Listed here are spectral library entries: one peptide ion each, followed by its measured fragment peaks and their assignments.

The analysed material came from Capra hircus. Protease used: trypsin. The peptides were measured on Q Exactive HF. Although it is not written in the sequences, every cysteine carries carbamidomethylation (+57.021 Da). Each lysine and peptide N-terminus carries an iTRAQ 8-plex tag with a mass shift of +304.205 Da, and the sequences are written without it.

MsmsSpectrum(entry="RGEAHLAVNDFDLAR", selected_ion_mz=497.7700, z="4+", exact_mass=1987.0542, peak_mz=np.array([110.071,112.088,143.118,153.108,157.134,158.092,171.113,175.119,185.129,186.126,201.125,201.183,203.185,219.193,229.131,230.077,235.108,246.156,263.104,276.497,285.828,310.195,314.192,323.524,324.191,342.215,345.711,347.201,359.242,359.709,378.131,405.235,405.727,406.241,413.739,414.241,419.725,420.237,427.742,428.239,451.314,457.242,470.781,474.267,484.284,484.781,492.173,520.300,619.377,621.335,630.349,647.375,681.374,690.418,701.383,718.411,736.361,827.469,833.389,834.381,850.406,855.469,949.475,1020.526]), relInt=np.array([554,20,37,26,22,41,13,154,26,13,25,19,14,18,48,32,36,64,24,267,121,36,33,25,126,19,93,18,189,172,26,14,33,41,37,968,36,14,24,999,24,22,40,107,17,115,20,78,14,109,25,79,17,50,27,178,63,16,34,18,85,58,25,15]), ion=["immonium H","immonium R-NH3","AV-CO internal","","LA-CO internal","y1-NH3","AV internal","y1","LA internal","","","","","","y2-NH3","ND internal","DF-CO internal","y2","DF internal","","b5³⁺","","","b6³⁺","b3²⁺","y3-NH3","","b7³⁺","y3","b4²⁺","DFD internal","","","","","","b5-NH3²⁺","","","b5²⁺","","y4-NH3","","y4","","b6²⁺","NDFD internal","b7²⁺","a3","y5","b3-NH3","b3","","a4","b4-NH3","b4","y6","","y7-NH3","","y7","b5","y8","y9"])
How sure: high

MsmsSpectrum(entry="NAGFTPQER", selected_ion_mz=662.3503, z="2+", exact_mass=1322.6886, peak_mz=np.array([112.087,141.093,145.101,147.110,158.093,159.104,163.111,172.181,172.234,175.119,198.125,201.181,203.184,205.191,219.193,221.195,226.119,227.412,272.106,287.136,355.161,372.188,374.230,383.168,391.257,419.252,420.237,469.243,477.212,485.246,490.287,495.222,512.248,529.275,547.307,586.297,613.295,617.339,630.323,653.841,666.382,694.386,707.389,751.415,777.410,794.414,795.430,834.412,905.444,915.430,932.490,975.464,985.444,1001.484,1002.466,1019.496,1103.518,1105.512,1160.562,1163.600,1175.600,1177.591,1181.598,1183.613]), relInt=np.array([82,69,59,100,88,71,84,42,36,524,46,174,160,56,80,59,227,43,37,53,116,53,43,44,35,363,37,59,44,52,82,104,299,268,125,38,48,85,61,57,79,127,58,51,73,37,84,191,196,100,49,98,43,40,122,999,66,55,46,62,68,138,184,105]), ion=["immonium R-NH3","","","","y1-NH3","","","","","y1","","","","","","","","","","y2-NH3","PQE internal","","","","a1","b1","","","","","b2","","y4-NH3","y4","b3","","y5-NH3","","y5","prec-NH3²⁺","","b4","","","b5-H2O","","b5","y7","y8","","","","","","","","","","","","","","",""])
How sure: high